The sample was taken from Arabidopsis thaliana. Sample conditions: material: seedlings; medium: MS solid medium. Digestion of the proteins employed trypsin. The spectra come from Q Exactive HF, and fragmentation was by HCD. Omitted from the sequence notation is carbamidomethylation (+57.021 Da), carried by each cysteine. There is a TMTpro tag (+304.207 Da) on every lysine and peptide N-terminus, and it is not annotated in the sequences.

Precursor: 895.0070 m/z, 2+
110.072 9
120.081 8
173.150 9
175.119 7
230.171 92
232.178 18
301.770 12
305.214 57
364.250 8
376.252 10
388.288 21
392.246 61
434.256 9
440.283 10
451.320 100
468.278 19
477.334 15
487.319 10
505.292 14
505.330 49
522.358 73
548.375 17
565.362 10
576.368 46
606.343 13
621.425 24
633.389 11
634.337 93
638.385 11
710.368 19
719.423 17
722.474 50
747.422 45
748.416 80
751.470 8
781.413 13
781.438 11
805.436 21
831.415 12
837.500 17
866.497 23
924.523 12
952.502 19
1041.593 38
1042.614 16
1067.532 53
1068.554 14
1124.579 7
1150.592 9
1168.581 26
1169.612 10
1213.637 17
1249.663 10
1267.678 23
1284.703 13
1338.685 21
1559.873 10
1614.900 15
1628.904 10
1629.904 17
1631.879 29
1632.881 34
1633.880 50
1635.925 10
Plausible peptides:
- SLAGDGFDTVAK (confident)
Modified residues: only the fixed ones
Theoretical neutral mass: 1787.9915 Da
Intensity explained: 51%
Backbone bonds with an ion: 11 of 11
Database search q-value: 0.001
Assignments: 120.081 -> imm F, 305.214 -> whole tag, 364.250 -> a1, 392.246 -> b1, 451.320 -> y1, 477.334 -> a2, 487.319 -> b2-H2O, 505.330 -> b2, 522.358 -> y2, 548.375 -> a3, 576.368 -> b3, 621.425 -> y3, 633.389 -> b4, 722.474 -> y4, 748.416 -> b5, 805.436 -> b6, 837.500 -> y5, 952.502 -> b7, 1041.593 -> y7, 1067.532 -> b8, 1168.581 -> b9, 1213.637 -> y9, 1338.685 -> b11